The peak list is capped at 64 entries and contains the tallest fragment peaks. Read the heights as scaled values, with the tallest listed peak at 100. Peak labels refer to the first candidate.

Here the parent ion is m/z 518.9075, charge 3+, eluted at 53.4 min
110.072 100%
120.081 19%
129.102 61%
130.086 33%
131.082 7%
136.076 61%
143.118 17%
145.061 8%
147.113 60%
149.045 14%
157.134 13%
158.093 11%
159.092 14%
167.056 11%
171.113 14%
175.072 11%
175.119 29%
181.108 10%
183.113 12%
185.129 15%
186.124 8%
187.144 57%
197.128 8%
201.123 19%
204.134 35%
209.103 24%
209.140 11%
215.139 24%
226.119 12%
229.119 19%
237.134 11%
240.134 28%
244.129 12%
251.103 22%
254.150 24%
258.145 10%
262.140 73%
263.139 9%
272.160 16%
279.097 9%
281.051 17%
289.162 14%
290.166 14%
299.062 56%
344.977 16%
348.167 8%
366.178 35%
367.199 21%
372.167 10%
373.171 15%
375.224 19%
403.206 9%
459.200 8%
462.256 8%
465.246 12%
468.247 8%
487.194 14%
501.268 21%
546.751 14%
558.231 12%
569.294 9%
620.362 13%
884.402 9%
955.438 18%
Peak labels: immonium H at 110.072 | y1-H2O at 129.102 | y1-NH3 at 130.086 | immonium Y at 136.076 | y1 at 147.113 | y2-H2O at 186.124 | a2 at 201.123 | y2 at 204.134 | b2 at 229.119 | y3 at 367.199 | int(YAH) at 372.167 | y4 at 468.247 | int(DYAH) at 487.194 | y10^2+ at 546.751 | y5 at 569.294 | y8 at 884.402 | y9 at 955.438
Assignment: IDYAHAEADTTYGK [firm, 99%]
Calculated monoisotopic mass: 1553.6998 Da
Mass error: +0.6 ppm
Organism: Staphylococcus aureus

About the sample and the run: The origin of the sample is Staphylococcus aureus. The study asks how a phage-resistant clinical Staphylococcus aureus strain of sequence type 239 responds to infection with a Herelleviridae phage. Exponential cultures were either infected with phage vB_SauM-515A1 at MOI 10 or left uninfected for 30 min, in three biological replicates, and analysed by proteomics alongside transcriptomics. The sample: strain: SA191REV (sequence type 239); material: cells; medium: LB. Digested with trypsin. Instrument for these spectra: Q Exactive HF.